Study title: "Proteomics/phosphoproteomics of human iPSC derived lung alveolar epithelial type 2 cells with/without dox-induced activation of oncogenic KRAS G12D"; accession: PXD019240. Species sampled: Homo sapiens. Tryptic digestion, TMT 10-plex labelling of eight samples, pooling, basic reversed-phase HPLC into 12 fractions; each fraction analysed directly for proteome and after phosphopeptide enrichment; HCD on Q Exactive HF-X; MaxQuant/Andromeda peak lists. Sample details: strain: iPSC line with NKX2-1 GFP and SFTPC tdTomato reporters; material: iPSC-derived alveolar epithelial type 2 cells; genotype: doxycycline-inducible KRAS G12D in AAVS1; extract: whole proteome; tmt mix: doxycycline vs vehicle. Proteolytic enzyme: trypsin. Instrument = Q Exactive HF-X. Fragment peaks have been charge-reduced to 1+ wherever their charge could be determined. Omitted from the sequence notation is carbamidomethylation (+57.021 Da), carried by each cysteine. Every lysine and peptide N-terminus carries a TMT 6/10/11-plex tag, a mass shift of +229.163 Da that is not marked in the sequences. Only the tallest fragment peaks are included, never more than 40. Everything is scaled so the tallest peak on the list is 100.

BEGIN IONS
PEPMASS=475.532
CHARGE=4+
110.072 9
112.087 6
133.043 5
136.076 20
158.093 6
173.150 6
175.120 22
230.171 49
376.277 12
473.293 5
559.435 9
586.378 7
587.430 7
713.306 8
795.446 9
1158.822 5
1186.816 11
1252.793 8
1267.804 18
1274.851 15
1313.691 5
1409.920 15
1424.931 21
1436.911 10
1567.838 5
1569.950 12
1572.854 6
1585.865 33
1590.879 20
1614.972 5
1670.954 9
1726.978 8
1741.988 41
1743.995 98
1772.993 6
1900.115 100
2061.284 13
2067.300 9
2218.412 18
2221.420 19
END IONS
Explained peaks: 175.12 y1 +R | 713.31 y5 | 587.43 b1 +K | 1186.82 b4 +LKE | 1436.91 b6 +SY | 158.09 y1-NH3 | 559.44 a1 | 1158.82 a4 | 112.09 imm(R-NH3) | 133.04 imm(C(cam)) | 136.08 imm(Y) | 230.17 intact tag
Sequence: KLKESYCQR - 0.90
Modified residues: only the fixed ones | Formula: C75[13C]12H146N19[15N]3O22S | Monoisotopic mass: 1898.1016 Da | Matched intensity: 23% | Protein's organism: Homo sapiens | Neutral mass: 1898.099 Da